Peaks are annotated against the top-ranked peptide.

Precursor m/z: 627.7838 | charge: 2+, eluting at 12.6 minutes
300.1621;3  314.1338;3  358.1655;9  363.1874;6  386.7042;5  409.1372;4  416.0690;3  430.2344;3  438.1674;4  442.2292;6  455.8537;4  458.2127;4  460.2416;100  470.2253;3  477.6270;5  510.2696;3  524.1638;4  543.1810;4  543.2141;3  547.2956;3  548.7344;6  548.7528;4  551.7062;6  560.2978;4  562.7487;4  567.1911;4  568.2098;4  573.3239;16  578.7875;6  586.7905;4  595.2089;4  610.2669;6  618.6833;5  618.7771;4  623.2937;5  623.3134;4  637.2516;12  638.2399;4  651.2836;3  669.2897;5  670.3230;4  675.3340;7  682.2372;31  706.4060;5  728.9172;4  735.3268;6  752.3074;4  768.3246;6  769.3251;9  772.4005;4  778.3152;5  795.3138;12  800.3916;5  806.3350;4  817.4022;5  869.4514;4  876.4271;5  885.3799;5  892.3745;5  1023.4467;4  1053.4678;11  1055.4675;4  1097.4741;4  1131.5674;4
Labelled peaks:
363.1874: y3
460.2416: y4
573.3239: y5
817.4022: y7
548.7528: y9(2+)
438.1674: b4
682.2372: b6
795.3138: b7
892.3745: b8
442.2292: y4-18
618.7771: precursor-18(2+)
314.1338: internal PSE
409.1372: internal C(+47.98)KE
524.1638: internal C(+47.98)KED
Likeliest peptide: SAC(+47.98)KEDIPSEK
Confidence: 90%
Other contenders: -
Modified residues: trioxidation on C3 | Formula: C49H83N13O23S | Calculated mass: 1253.5445 Da | Bond coverage: 5 of 10 | Protein match: Astrocytic phosphoprotein PEA-15 (PEA15, Q15121) | Location: 25-35 | Precursor neutral mass: 1253.553 Da | Order taken from the database: S1-A2, C3-K4, E5-D6, S9-K11

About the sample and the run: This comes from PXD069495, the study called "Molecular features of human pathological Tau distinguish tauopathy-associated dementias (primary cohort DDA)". The analysed material came from Homo sapiens. Recorded for this sample: material: cerebral cortex; clinical group: chronic traumatic encephalopathy; extract: sarkosyl-insoluble fraction. Digest: trypsin. Mass spectrometer used: timsTOF Pro.